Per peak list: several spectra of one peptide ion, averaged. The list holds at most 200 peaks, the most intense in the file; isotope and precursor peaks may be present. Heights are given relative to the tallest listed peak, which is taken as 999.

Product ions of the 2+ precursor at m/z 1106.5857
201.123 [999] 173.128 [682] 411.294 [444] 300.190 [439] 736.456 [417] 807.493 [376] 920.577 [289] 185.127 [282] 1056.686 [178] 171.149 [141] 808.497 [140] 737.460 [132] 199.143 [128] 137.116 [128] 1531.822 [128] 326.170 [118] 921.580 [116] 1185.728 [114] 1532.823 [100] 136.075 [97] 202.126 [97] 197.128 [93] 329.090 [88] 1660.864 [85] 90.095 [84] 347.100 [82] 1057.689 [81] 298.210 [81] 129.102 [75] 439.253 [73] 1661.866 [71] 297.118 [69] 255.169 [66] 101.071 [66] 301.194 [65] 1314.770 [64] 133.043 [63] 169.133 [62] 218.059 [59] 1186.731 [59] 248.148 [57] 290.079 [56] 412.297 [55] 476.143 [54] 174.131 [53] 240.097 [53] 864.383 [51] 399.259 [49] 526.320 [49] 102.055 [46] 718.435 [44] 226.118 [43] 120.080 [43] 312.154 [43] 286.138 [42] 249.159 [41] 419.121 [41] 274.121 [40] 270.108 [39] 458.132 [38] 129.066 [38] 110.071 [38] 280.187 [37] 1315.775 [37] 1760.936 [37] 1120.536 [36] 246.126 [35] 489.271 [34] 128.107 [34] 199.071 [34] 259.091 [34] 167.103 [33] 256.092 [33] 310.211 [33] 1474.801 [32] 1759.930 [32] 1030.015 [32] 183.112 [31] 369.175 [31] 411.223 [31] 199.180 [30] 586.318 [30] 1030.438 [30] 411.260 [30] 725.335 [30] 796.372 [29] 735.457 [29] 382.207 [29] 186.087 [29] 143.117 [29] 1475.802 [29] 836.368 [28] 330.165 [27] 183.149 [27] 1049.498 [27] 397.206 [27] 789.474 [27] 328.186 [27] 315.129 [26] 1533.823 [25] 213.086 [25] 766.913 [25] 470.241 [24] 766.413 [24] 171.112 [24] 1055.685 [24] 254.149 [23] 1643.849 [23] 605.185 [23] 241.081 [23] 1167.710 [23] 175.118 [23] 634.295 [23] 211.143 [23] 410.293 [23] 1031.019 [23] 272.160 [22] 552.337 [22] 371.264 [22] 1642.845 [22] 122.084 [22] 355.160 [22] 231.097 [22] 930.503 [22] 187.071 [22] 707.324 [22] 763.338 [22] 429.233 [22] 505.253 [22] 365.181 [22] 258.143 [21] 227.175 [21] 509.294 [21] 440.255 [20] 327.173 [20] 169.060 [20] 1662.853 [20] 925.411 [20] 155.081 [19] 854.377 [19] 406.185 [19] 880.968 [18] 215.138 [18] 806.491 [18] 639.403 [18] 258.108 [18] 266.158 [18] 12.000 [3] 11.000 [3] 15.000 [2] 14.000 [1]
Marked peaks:
ion	m/z
b2 +TV	201.123
b3 +V	300.190
b4 +V	399.259
y2-NH3	328.186
b2-H2O	183.112
a2	173.128
a4	371.264
VVV internal	298.210
PLD internal	326.170
GC[Carbamidomethyl]E-H2O internal	329.090
GC[Carbamidomethyl]E internal	347.100
APLD internal	397.206
C[Carbamidomethyl]EE internal	419.121
PLDL internal	439.253
GC[Carbamidomethyl]EE internal	476.143
PLDLI internal	552.337
immonium E	102.055
immonium C(cam)	133.043
a2 isotope	174.131
b2 isotope	202.126
b3 isotope	301.194
PLD internal isotope	327.173
PLDL internal isotope	440.255
Best hit: TVVVE[Carbamidomethyl]GC[Carbamidomethyl]EEK[Carbamidomethyl]LAPLDLIR[Carbamidomethyl] (unlikely, 20%); or TVVVEGC[Carbamidomethyl]E[Carbamidomethyl]EK[Carbamidomethyl]LAPLDLIR[Carbamidomethyl] (unlikely, 10%); or TVVVEGC[Carbamidomethyl]EE[Carbamidomethyl]K[Carbamidomethyl]LAPLDLIR[Carbamidomethyl] (unlikely, 10%)
These differ only in where the modification sits.

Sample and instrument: The origin of the sample is Escherichia coli. Fragmented by HCD.